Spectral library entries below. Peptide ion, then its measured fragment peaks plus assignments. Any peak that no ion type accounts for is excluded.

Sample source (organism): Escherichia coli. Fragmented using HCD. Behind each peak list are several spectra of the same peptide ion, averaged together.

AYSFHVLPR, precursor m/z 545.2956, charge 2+
86.098 / 100 (immonium L/I)
110.072 / 40 (immonium H)
112.088 / 3 (immonium R-NH3)
120.082 / 15 (immonium F)
136.077 / 29 (immonium Y)
158.093 / 4 (y1-NH3)
175.120 / 34 (y1)
207.114 / 29 (a2)
235.109 / 12 (b2)
255.147 / 4 (y2-NH3)
272.174 / 11 (y2)
304.131 / 5 (b3-H2O)
310.215 / 10 (internal VLP)
311.197 / 20 (y5++)
322.141 / 6 (b3)
372.172 / 5 (internal SFH)
384.732 / 6 (y6++)
385.261 / 11 (y3)
428.249 / 9 (y7++)
471.244 / 4 (internal SFHV)
484.328 / 20 (y4)
509.785 / 40 (y8++)
578.278 / 3 (a5)
606.273 / 3 (b5)
621.388 / 18 (y5)
768.457 / 7 (y6)
855.490 / 17 (y7)
1018.560 / 6 (y8)
Match confidence: 99%

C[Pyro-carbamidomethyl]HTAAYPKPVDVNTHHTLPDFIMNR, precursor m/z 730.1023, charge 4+
120.081 / 27 (immonium F)
136.076 / 43 (immonium Y)
143.082 / 15 (internal AA)
155.081 / 7 (internal TA-H2O)
169.134 / 30 (internal PV-CO)
173.092 / 14 (internal TA)
175.119 / 28 (y1)
185.092 / 6 (internal PD-CO)
187.144 / 8 (internal TL-CO)
197.129 / 15 (internal PV)
213.087 / 8 (internal PD)
214.119 / 12 (internal VN)
215.139 / 8 (internal TL)
226.120 / 15 (internal TAA-H2O)
244.130 / 10 (internal TAA)
245.130 / 11 (internal IM)
253.075 / 53 (a2)
281.071 / 40 (b2)
312.155 / 16 (internal PVD)
360.157 / 5 (internal PDF)
364.108 / 16 (b3-H2O)
382.118 / 33 (b3)
389.219 / 7 (internal YPK)
420.202 / 12 (y3)
435.145 / 29 (b4-H2O)
446.721 / 8 (y7++)
453.155 / 53 (b4)
506.181 / 24 (b5-H2O)
524.193 / 100 (b5)
533.286 / 8 (y4)
613.311 / 10 (y10-H2O++)
659.263 / 11 (a6)
669.245 / 10 (b6-H2O)
680.356 / 44 (y5)
687.256 / 20 (b6)
795.385 / 7 (y6)
847.927 / 7 (y14++)
875.417 / 9 (y7-NH3)
892.435 / 80 (y7)
905.440 / 14 (y15++)
954.972 / 8 (y16++)
994.493 / 13 (y17-H2O++)
1003.501 / 43 (y17++)
1106.567 / 37 (y9)
1243.626 / 21 (y10)
Match confidence: 99%

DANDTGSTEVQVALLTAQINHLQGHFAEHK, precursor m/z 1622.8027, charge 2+
266.161 / 7 (y2-H2O)
284.171 / 17 (y2)
413.213 / 6 (y3)
484.251 / 18 (y4)
517.188 / 8 (b5)
574.210 / 5 (b6)
631.320 / 21 (y5)
661.242 / 6 (b7)
744.277 / 7 (b8-H2O)
768.380 / 13 (y6)
825.398 / 33 (y7)
873.313 / 15 (b9-H2O)
891.332 / 15 (b9)
936.435 / 12 (y8-NH3)
953.459 / 17 (y8)
954.448 / 9 (y8 M+1)
972.388 / 12 (b10-H2O)
973.380 / 12 (b10-NH3)
990.400 / 20 (b10)
1066.546 / 21 (y9)
1101.426 / 6 (b11-NH3)
1118.457 / 14 (b11)
1128.112 / 9 (y20++)
1177.651 / 12 (y21++)
1199.518 / 9 (b12-H2O)
1200.502 / 9 (b12-NH3)
1203.602 / 22 (y10)
1217.527 / 21 (b12)
1242.165 / 7 (y22++)
1270.554 / 7 (b13-H2O)
1271.545 / 7 (b13-NH3)
1288.566 / 15 (b13)
1292.684 / 6 (y23++)
1300.624 / 5 (y11-NH3)
1317.646 / 31 (y11)
1364.709 / 9 (y25++)
1384.639 / 5 (b14-NH3)
1401.649 / 10 (b14)
1406.730 / 9 (y26-NH3++)
1415.229 / 27 (y26++)
1430.727 / 19 (y12)
1481.210 / 10 (b28++)
1514.734 / 8 (b15)
1529.758 / 5 (y28++)
1541.742 / 15 (y13-NH3)
1549.740 / 14 (b29++)
1556.769 / 7 (y29-NH3++)
1565.276 / 20 (y29++)
1613.783 / 34 (precursor-H2O++)
1614.281 / 100 (precursor-NH3++)
1629.822 / 24 (y14)
1713.853 / 7 (y15-NH3)
1730.875 / 46 (y15)
1843.970 / 30 (y16)
1844.947 / 28 (y16 M+1)
1845.922 / 11 (y16 M+2)
1957.047 / 19 (y17)
2011.057 / 6 (y18-NH3)
2028.068 / 31 (y18)
2127.145 / 12 (y19)
2255.227 / 11 (y20)
2420.182 / 7 (b23)
Match confidence: 99%